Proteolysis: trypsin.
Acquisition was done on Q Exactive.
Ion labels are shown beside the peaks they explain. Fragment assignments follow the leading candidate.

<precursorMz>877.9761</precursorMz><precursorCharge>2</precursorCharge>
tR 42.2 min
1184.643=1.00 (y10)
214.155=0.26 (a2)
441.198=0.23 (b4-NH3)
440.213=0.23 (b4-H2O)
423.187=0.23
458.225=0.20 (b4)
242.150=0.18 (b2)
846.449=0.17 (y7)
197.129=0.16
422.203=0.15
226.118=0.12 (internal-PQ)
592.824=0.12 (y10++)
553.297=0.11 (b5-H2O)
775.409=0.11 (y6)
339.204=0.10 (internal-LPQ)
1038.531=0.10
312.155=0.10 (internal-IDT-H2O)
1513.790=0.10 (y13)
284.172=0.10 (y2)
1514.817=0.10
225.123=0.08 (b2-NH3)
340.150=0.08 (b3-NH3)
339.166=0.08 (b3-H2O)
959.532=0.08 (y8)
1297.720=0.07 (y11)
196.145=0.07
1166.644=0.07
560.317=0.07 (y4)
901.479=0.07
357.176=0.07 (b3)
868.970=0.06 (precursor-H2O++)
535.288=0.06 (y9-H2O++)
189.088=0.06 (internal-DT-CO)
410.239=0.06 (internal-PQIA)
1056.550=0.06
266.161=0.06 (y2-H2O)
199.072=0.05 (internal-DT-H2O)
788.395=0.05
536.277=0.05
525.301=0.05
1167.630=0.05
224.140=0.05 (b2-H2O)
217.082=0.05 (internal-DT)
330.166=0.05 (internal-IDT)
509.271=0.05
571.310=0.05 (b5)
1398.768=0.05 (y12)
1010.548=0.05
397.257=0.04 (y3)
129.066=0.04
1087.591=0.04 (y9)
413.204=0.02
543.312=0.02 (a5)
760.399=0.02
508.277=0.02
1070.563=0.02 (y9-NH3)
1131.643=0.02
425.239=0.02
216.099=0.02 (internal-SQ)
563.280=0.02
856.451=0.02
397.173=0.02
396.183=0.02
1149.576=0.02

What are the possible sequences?
QIDTLPQIASQYLHK
P(correct): 0.99
Close rivals: none

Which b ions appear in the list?
b2, b3, b4 and b5.